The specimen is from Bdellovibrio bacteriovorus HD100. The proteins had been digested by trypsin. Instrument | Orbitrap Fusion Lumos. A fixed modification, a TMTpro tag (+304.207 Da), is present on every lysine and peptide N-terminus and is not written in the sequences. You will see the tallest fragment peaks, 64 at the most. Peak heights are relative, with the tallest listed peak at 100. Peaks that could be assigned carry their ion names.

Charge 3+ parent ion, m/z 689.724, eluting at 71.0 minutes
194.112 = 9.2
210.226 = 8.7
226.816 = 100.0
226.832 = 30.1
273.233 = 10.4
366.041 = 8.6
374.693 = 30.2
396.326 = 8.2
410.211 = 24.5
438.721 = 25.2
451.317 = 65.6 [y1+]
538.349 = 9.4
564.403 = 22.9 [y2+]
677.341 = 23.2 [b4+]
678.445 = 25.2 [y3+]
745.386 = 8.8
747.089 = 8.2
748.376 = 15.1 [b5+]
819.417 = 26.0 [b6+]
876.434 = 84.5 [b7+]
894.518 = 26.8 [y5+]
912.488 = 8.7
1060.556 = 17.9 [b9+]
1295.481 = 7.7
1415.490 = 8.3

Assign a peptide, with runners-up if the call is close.
AADDAAGLAISENLK
Confidence: 99%
Competing matches: n/a

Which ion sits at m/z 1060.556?
Peak at m/z 1060.556, assigned b9+: the first 9 residues (AADDAAGLA), charge 1+.

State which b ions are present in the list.
b4, b5, b6, b7 and b9.

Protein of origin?
Flagellin (B9G79_16260, A0A1Z3NC17), residues 41 to 55 (other genes whose proteins hold it: 8).